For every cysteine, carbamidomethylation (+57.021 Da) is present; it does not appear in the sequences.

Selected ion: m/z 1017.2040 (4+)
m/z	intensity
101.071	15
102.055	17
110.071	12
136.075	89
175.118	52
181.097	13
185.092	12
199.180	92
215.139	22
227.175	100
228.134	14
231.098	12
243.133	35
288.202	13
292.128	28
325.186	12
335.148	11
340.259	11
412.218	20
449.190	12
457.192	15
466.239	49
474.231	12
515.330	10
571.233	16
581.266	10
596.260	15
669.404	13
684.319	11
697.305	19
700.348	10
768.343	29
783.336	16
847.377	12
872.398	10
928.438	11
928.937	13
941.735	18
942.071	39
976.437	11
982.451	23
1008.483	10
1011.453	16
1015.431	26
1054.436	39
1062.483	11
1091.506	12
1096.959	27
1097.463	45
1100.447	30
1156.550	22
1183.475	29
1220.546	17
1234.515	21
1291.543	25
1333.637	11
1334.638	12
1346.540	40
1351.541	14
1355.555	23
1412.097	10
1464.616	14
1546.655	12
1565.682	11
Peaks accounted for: 101.071: imm Q, 102.055: imm E, 136.075: imm Y, 175.118: y1, 292.128: b2, 335.148: y2, 412.218: int(PSVQ), 449.190: y3, 457.192: int(PTEE), 474.231: b4-H2O, 571.233: int(PTEEN), 596.260: y4, 684.319: int(PTEENI), 697.305: y5, 768.343: y6, 976.437: y33(4+), 1015.431: y17(2+), 1054.436: y9, 1096.959: y18(2+), 1097.463: y18(2+)+i, 1183.475: y10, 1346.540: y11, 1546.655: b13
Potential peptides:
  YQTVDDYYSPSVQITIYPTEENIYEGNDATFNCR	90%
Calculated mass: 4064.7898 Da | From protein: UNC-52/Perlecan, putative (Bm8494, A0A4E9FES7) | Measured neutral mass: 4064.787 Da
Looks chimeric with: IIIENDNDGNCLLTINHSTESDDGAYR, charge 3, m/z 1017.13; its peaks: 227.175: b2, 340.259: b3, 466.239: y4, 581.266: y5, 1100.447: y10, 1351.541: y12, 1565.682: y14

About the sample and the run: Sample organism: Brugia malayi. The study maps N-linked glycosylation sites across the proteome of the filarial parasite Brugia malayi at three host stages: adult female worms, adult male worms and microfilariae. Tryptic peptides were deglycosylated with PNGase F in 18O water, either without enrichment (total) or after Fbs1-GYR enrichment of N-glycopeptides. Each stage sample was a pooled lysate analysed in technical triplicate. Recorded for this sample: material: whole worms; time: adult male; treatment: PNGase F deglycosylation in 18O water; extract: total tryptic peptides (no enrichment). Digestion was done with trypsin. Instrument of acquisition: Q Exactive.